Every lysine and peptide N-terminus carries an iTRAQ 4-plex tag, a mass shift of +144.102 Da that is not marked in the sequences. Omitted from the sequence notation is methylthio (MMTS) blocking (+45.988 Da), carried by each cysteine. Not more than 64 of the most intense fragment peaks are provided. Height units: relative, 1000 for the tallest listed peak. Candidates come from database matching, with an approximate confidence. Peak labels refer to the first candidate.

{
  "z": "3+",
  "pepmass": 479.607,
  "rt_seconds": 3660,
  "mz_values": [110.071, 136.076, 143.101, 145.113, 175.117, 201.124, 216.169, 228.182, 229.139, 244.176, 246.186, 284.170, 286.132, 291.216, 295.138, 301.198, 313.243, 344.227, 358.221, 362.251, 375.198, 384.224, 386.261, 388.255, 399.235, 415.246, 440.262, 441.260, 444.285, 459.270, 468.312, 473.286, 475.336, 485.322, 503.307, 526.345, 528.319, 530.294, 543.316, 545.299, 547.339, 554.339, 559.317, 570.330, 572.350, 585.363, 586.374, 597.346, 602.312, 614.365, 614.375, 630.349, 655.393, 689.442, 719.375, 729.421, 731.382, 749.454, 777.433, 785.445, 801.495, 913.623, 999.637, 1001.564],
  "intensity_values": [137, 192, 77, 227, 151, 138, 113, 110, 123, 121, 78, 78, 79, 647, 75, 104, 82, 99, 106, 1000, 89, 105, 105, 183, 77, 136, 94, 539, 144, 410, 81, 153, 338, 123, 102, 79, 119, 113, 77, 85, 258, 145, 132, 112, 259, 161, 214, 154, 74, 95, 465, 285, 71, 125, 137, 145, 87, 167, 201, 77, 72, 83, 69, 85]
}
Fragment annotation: 291.216 y1, 362.251 y2, 475.336 y3, 244.176 b1, 358.221 b2, 459.270 b3, 572.350 b4, 719.375 b5, 586.374 y4-NH3, 441.260 b3-H2O, 554.339 b4-H2O, 655.393 b5-CH4SO
Candidate sequences:
1) VNTLM[Oxidation]NQIAK via the M+1 peak 0.90
2) RLAEYLGQAK 0.05
Theoretical neutral mass: 1434.8108 Da
Bond coverage: 8 of 9
Precursor neutral mass: 1435.799 Da (M+1 peak)
Residues the ladder does not order: N6-Q7

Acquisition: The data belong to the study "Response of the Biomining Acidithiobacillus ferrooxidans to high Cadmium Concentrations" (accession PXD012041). In terms of species, the sample is from Acidithiobacillus ferrooxidans ATCC 53993. Conditions of this sample: strain: ATCC 53993; material: cells; itraq mix: control (114), adapted to 100 mM CdSO4 (115), 60 min shock in 75 mM CdSO4 (116). Protein cleavage by trypsin. The instrument in this experiment was TripleTOF 5600.